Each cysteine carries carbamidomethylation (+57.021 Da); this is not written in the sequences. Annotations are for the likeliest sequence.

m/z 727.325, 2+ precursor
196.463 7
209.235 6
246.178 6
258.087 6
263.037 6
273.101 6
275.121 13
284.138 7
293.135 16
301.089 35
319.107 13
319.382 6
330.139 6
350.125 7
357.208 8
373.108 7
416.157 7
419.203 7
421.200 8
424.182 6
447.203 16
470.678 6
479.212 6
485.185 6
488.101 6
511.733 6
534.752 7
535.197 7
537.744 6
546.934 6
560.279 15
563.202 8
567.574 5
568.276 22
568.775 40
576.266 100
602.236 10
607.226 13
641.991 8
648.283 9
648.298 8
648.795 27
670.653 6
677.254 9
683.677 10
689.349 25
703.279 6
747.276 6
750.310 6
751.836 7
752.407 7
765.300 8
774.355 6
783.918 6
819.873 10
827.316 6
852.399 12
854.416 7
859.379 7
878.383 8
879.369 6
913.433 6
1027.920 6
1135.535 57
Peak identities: y2 (293.135) | b3 (319.107) | b4 (416.157) | internal PWY (447.203) | y3 (479.212) | y8 2+ (568.276) | y4 (576.266) | b5 (602.236) | internal CPWY (607.226) | y9 2+ (648.298) | y5 (689.349) | b6 (765.300) | b7 (878.383) | y8 (1135.535)
Candidates, best first:
1. ASCPWYLPWHH, 99%
PTMs: only the fixed ones; Formula: C70H88N18O15S; Matched intensity: 41%; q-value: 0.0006; Observed mass: 1452.635 Da; Order not shown by the fragments: A1-S2

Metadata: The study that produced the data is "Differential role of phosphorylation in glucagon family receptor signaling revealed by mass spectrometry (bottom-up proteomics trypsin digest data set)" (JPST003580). The sample under study is from Homo sapiens. Sample details: strain: FreeStyle 293-F; material: cells; treatment: vehicle (DMSO); time: 10 min. Protease used: trypsin.